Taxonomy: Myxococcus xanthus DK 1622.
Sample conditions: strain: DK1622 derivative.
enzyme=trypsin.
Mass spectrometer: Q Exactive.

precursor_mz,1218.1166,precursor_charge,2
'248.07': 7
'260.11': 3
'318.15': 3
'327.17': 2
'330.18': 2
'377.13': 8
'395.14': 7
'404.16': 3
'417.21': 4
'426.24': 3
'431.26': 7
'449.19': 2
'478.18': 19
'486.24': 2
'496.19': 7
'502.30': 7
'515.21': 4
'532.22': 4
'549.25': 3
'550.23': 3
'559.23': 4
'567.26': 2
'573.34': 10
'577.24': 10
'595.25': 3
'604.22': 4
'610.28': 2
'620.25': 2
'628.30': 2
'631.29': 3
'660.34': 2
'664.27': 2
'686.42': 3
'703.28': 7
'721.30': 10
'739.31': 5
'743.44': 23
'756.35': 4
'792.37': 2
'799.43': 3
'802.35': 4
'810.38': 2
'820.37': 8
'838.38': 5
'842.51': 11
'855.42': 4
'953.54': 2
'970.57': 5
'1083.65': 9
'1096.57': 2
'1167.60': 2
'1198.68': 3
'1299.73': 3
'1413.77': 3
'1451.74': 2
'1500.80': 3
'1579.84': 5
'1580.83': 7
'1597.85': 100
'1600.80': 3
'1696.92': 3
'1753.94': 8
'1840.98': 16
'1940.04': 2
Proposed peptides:
* C(cam)SFTVSGVPSNTDLQVGLAAGGGLK: 0.99
Modifications: carbamidomethylation on C1
Theoretical neutral mass: 2434.2162 Da
Precursor error: +1.0 ppm
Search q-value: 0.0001
Protein match: Uncharacterized protein (MXAN_7212, Q1CW98)
Fragment annotation: 248.07 = b(2); 377.13 = b(3)-H2O; 395.14 = b(3); 431.26 = y(5); 478.18 = b(4)-H2O; 496.19 = b(4); 502.30 = y(6); 515.21 = int(PSNTD); 567.26 = a(5); 573.34 = y(7); 577.24 = b(5)-H2O; 595.25 = b(5); 628.30 = int(PSNTDL); 664.27 = b(6)-H2O; 686.42 = y(8); 721.30 = b(7)-H2O; 739.31 = b(7); 743.44 = y(9); 799.43 = y(17)++; 810.38 = a(8); 820.37 = b(8)-H2O; 838.38 = b(8); 842.51 = y(10); 953.54 = y(11)-NH3; 970.57 = y(11); 1083.65 = y(12); 1198.68 = y(13); 1299.73 = y(14); 1413.77 = y(15); 1500.80 = y(16); 1579.84 = y(17)-H2O; 1580.83 = y(17)-NH3; 1597.85 = y(17); 1696.92 = y(18); 1753.94 = y(19); 1840.98 = y(20); 1940.04 = y(21)